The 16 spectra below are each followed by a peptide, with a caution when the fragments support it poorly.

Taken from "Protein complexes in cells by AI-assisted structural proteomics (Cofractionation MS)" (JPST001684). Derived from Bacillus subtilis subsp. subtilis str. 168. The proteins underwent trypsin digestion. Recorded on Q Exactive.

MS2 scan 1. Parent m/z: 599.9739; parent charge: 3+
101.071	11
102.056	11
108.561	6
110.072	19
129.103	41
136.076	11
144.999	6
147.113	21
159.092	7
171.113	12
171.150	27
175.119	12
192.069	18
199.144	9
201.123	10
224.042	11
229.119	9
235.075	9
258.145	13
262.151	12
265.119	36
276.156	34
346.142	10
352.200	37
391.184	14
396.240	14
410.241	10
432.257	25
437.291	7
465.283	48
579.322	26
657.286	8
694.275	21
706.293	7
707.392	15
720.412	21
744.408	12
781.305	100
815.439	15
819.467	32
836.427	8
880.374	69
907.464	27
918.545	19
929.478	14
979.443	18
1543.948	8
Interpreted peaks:
m/z 147.113: y1
m/z 276.156: y2
m/z 391.184: y3
m/z 694.275: y5
m/z 781.305: y6
m/z 880.374: y7
m/z 979.443: y8
m/z 352.200: b3
m/z 465.283: b4
m/z 720.412: b7
m/z 819.467: b8
m/z 410.241: b8^2
m/z 918.545: b9
m/z 129.103: y1-H2O
m/z 258.145: y2-H2O
m/z 437.291: a4
m/z 171.150: internal-VV-CO
m/z 199.144: internal-VV
m/z 102.056: imm(E)
m/z 110.072: imm(H)
Hits: {"LTHLPTGVVVSC[+71.0371]Q[+0.9840]DEK": "probable"}

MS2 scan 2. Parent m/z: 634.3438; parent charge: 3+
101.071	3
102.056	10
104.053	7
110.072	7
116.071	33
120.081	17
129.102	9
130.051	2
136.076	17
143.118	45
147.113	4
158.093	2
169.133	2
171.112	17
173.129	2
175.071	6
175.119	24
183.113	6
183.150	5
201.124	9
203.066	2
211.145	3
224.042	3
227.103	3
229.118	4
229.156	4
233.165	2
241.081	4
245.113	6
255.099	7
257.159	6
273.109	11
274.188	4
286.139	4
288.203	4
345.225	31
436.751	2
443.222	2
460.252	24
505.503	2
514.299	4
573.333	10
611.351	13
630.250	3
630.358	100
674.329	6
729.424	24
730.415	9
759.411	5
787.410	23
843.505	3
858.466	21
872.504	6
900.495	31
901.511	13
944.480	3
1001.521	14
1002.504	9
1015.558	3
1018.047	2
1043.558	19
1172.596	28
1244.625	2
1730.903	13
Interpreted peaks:
m/z 175.119: y1
m/z 274.188: y2
m/z 345.225: y3
m/z 460.252: y4
m/z 573.333: y5
m/z 630.358: y6
m/z 729.424: y7
m/z 858.466: y8
m/z 1001.521: y9
m/z 1730.903: y15
m/z 171.112: b2
m/z 674.329: b6
m/z 787.410: b7
m/z 900.495: b8
m/z 1043.558: b9
m/z 1172.596: b10
m/z 158.093: y1-NH3
m/z 257.159: y2-NH3
m/z 443.222: y4-NH3
m/z 143.118: a2
m/z 872.504: a8
m/z 1015.558: a9
m/z 173.129: internal-VT-CO
m/z 183.113: internal-VT-H2O
m/z 201.124: internal-VT
m/z 229.118: internal-DL
m/z 245.113: internal-E[+14.0157]E-CO
m/z 255.099: internal-E[+14.0157]E-H2O
m/z 273.109: internal-E[+14.0157]E
m/z 286.139: internal-EVG
m/z 102.056: imm(E)
m/z 104.053: imm(M)
Hits: {"AVTMRDLIE[+14.0157]EVGLDAVR": "probable"}
Matched intensity: 72%; Order taken from the database: A1-V2, T3-D6

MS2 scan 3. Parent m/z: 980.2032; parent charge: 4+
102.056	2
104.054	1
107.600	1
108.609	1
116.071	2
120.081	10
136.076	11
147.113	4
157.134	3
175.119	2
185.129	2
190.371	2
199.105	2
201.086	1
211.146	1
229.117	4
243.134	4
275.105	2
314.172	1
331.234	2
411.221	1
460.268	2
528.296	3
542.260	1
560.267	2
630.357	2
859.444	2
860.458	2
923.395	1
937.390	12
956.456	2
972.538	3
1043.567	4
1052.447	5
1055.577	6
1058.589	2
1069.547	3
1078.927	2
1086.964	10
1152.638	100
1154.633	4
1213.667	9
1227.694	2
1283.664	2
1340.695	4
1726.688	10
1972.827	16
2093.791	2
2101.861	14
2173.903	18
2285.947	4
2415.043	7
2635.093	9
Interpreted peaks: no ion series assigned
Hits: no peptide assigned

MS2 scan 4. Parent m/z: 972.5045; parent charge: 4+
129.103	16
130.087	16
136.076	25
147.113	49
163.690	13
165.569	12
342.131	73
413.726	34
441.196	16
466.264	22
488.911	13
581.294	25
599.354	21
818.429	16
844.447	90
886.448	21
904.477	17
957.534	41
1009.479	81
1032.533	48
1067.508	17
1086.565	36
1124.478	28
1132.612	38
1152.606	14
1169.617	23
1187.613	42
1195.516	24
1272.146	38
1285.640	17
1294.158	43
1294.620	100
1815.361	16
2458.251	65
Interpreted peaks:
m/z 147.113: y1
m/z 466.264: y4
m/z 581.294: y5
m/z 1132.612: y10
m/z 2458.251: y21
m/z 1294.158: y22^2
m/z 599.354: b5
m/z 844.447: b8
m/z 957.534: b9
m/z 1086.565: b10
m/z 1187.613: b11
m/z 1272.146: b22^2
m/z 129.103: y1-H2O
m/z 130.087: y1-NH3
m/z 1285.640: y22-NH3^2
m/z 413.726: b8-H2O^2
m/z 1169.617: b11-H2O
m/z 136.076: imm(Y)
Hits: {"RTEIVTSGLETIEDEDLIERENIVVTLTHN[+0.9840]GYVK": "likely"}

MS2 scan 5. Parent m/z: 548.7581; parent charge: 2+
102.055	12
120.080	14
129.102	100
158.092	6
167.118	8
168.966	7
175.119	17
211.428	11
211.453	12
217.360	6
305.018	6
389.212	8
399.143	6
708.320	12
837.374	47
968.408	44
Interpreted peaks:
m/z 175.119: y1
m/z 389.212: y3
m/z 708.320: y6
m/z 837.374: y7
m/z 968.408: y8
m/z 158.092: y1-NH3
m/z 102.055: imm(E)
m/z 120.080: imm(F)
Hits: {"KMEGFDE[+14.0157]AR": "probable"}
Matched intensity: 51%; Order taken from the database: G4-D6, E7-A8

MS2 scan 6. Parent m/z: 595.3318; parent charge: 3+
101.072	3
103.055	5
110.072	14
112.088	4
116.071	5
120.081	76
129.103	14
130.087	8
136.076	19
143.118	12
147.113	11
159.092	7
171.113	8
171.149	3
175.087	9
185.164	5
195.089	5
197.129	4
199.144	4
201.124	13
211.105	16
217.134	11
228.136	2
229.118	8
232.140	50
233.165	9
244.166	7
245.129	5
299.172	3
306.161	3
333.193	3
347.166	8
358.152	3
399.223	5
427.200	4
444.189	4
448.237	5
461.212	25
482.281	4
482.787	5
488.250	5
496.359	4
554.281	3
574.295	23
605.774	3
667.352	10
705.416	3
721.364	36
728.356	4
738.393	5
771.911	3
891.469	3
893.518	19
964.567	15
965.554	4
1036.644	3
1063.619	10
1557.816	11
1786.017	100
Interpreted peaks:
m/z 232.140: y2
m/z 347.166: y3
m/z 461.212: y4
m/z 574.295: y5
m/z 721.364: y6
m/z 891.469: y8
m/z 1557.816: y14
m/z 496.359: b4
m/z 893.518: b8
m/z 964.567: b9
m/z 482.787: b9^2
m/z 1063.619: b10
m/z 444.189: y4-NH3
m/z 143.118: internal-AV-CO
m/z 171.113: internal-AV
m/z 228.136: internal-LN
m/z 101.072: imm(Q)
m/z 112.088: imm(R-NH3)
m/z 120.081: imm(F)
Hits: {"LIIRPGQDAVFLNN[+0.9840]GR": "confident"}
Matched intensity: 48%; Order taken from the database: I3-R4, P5-D8, G15-R16

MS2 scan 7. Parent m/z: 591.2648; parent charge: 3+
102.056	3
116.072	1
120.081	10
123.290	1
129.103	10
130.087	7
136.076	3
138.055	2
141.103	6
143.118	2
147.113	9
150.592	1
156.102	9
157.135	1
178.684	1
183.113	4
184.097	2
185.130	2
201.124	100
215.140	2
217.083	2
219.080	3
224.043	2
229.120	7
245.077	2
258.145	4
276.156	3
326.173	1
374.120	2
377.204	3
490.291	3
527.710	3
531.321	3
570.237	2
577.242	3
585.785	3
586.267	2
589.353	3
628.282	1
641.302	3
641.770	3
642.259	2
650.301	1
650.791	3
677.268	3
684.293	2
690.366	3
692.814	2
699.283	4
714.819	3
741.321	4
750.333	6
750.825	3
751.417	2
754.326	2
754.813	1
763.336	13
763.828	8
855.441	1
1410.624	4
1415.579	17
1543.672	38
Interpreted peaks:
m/z 147.113: y1
m/z 276.156: y2
m/z 377.204: y3
m/z 490.291: y4
m/z 690.366: y6
m/z 585.785: y10^2
m/z 650.301: y11^2
m/z 714.819: y12^2
m/z 1543.672: y13
m/z 229.120: b2
m/z 129.103: y1-H2O
m/z 130.087: y1-NH3
m/z 258.145: y2-H2O
m/z 641.302: y11-H2O^2
m/z 1410.624: y12-H2O
m/z 763.336: y13-H2O^2
m/z 763.828: y13-NH3^2
m/z 201.124: a2
m/z 157.135: internal-LA-CO
m/z 185.130: internal-LA
m/z 215.140: internal-TL
m/z 217.083: internal-DE-CO
m/z 245.077: internal-DE
m/z 374.120: internal-DEE
m/z 102.056: imm(E)
Hits: {"DIDEEVETLAELTEK with a calcium ion in place of two protons (+37.947 Da); the site is not settled": "probable"}

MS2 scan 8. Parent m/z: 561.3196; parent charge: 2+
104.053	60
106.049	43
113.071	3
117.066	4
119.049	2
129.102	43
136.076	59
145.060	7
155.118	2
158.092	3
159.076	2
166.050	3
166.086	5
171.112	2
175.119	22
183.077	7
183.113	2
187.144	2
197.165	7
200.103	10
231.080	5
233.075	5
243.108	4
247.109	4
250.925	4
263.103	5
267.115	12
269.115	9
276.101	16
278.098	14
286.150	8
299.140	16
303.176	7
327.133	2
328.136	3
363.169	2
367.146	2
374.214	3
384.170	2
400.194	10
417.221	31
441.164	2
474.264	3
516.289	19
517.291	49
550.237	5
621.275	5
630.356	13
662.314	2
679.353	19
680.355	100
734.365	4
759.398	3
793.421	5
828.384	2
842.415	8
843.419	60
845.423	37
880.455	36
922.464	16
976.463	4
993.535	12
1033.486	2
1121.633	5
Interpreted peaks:
m/z 175.119: y1
m/z 474.264: y4
m/z 630.356: y6
m/z 793.421: y7
m/z 880.455: y8
m/z 993.535: y9
m/z 158.092: y1-NH3
m/z 1121.633: precursor
m/z 136.076: imm(Y)
Hits: {"KISYGVGVE[+14.0157]R": "possible"}

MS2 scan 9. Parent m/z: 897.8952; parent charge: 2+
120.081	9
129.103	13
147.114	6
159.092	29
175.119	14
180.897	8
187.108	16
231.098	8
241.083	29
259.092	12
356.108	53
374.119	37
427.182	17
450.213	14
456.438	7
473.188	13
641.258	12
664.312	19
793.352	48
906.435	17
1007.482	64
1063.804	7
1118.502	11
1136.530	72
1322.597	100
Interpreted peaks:
m/z 175.119: y1
m/z 450.213: y4
m/z 664.312: y6
m/z 793.352: y7
m/z 906.435: y8
m/z 1007.482: y9
m/z 1136.530: y10
m/z 1322.597: y11
m/z 259.092: b2
m/z 374.119: b3
m/z 473.188: b4
m/z 241.083: b2-H2O
m/z 356.108: b3-H2O
m/z 641.258: b5-H2O
m/z 231.098: a2
m/z 159.092: imm(W)
Hits: {"EEDVWETLEE[+14.0157]AGMSR": "probable"}
Matched intensity: 85%; Order taken from the database: E10-A11, G12-S14

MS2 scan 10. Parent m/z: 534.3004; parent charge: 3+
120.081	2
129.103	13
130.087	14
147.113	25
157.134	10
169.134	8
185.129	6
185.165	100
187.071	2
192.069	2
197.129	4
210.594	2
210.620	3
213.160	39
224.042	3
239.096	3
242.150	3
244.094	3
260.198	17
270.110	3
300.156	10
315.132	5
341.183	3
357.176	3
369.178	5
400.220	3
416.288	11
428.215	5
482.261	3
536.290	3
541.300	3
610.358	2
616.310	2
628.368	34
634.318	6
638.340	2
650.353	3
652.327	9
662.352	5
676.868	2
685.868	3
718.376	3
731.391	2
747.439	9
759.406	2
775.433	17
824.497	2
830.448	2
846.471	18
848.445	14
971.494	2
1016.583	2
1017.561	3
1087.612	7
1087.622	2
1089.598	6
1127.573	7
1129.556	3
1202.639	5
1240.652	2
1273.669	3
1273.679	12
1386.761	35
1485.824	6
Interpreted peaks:
m/z 147.113: y1
m/z 260.198: y2
m/z 416.288: y4
m/z 652.327: y6
m/z 848.445: y8
m/z 1089.598: y11
m/z 213.160: b2
m/z 129.103: y1-H2O
m/z 130.087: y1-NH3
m/z 634.318: y6-H2O
m/z 536.290: y11-H2O^2
m/z 685.868: y14-H2O^2
m/z 185.165: a2
m/z 157.134: internal-IA-CO
m/z 169.134: internal-PV-CO
m/z 185.129: internal-IA
m/z 187.071: internal-AD
m/z 197.129: internal-PV
m/z 242.150: internal-AGL
m/z 244.094: internal-DAG
m/z 300.156: internal-IAD
m/z 315.132: internal-ADAG
m/z 357.176: internal-DAGL
Hits: {"IVIADAGLPVPDGVLK and an aluminium ion in place of three protons (+23.958 Da), position not fixed by the fragments": "probable"}

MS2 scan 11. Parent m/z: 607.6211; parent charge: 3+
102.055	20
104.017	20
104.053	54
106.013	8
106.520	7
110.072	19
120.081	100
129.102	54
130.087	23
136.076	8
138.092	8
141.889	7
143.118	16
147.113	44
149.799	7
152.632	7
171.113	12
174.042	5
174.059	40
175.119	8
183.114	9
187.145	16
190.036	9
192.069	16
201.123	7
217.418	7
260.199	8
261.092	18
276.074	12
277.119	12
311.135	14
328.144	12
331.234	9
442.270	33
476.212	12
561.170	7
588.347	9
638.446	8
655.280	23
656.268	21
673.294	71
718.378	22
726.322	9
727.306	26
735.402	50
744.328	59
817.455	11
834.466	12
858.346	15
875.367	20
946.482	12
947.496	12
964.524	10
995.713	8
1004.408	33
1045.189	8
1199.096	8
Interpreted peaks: no ion series assigned
Hits: not identified

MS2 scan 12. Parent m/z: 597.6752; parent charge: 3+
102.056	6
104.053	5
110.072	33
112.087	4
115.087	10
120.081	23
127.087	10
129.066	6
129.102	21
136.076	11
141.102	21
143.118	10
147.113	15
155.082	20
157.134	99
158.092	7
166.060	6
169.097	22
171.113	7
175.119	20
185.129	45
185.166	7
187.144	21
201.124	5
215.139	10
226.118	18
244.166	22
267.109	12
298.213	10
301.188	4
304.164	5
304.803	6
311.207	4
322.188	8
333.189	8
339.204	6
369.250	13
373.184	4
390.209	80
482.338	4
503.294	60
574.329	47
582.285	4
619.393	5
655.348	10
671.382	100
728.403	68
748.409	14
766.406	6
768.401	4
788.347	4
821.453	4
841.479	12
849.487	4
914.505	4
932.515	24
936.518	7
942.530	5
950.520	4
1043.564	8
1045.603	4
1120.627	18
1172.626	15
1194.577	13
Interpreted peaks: no ion series assigned
Hits: not identified

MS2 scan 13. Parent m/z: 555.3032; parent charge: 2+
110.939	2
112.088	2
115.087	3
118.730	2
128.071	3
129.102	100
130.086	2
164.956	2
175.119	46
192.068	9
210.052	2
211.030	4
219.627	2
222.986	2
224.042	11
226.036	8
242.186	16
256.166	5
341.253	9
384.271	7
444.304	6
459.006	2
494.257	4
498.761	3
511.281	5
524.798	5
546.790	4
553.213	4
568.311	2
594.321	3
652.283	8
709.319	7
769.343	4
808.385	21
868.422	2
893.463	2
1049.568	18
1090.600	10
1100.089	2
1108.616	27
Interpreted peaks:
m/z 175.119: y1
m/z 444.304: y3
m/z 769.343: y6
m/z 868.422: y7
m/z 498.761: y8^2
m/z 242.186: b2
m/z 341.253: b3
m/z 494.257: b4
m/z 546.790: precursor-NH3^2
m/z 112.088: imm(R-NH3)
Hits: {"LKVEGDLRR plus an aluminium ion in place of three protons (+23.958 Da), site not determined": "probable"}

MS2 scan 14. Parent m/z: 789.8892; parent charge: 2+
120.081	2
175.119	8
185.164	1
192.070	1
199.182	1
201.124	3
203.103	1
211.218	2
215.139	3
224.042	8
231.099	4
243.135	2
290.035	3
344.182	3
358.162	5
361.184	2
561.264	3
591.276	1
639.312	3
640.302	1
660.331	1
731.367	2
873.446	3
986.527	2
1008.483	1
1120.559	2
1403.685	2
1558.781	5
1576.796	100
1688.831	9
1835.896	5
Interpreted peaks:
m/z 175.119: y1
m/z 361.184: y3
m/z 561.264: y5
m/z 660.331: y6
m/z 731.367: y7
m/z 873.446: y9
m/z 986.527: y10
m/z 640.302: y13^2
m/z 201.124: b2
Hits: {"LSVPGDIAAAVAEADR, carrying an aluminium ion in place of three protons (+23.958 Da) at an undetermined site": "possible"}

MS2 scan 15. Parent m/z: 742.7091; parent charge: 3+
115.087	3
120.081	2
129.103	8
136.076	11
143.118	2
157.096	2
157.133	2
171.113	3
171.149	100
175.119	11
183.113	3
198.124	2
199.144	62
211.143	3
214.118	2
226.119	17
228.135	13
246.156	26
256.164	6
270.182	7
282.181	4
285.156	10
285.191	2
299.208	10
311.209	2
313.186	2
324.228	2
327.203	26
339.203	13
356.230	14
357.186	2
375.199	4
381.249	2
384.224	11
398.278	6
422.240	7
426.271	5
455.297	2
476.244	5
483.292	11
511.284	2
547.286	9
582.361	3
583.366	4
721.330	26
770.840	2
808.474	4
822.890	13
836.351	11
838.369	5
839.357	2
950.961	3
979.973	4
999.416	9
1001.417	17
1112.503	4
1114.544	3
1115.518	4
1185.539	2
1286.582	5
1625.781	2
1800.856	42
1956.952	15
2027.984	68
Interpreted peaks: no ion series assigned
Hits: unidentified

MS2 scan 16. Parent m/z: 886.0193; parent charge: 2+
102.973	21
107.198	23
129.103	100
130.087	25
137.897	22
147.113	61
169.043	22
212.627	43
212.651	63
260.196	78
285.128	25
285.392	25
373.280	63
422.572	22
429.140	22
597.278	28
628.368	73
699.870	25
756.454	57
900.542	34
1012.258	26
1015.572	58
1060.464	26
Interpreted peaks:
m/z 147.113: y1
m/z 260.196: y2
m/z 373.280: y3
m/z 900.542: y9
m/z 1015.572: y10
m/z 628.368: b6
m/z 756.454: b7
m/z 699.870: b14^2
m/z 129.103: y1-H2O
m/z 130.087: y1-NH3
Hits: {"KLSEGIKN[+0.9840]GVGNSILIK": "likely"}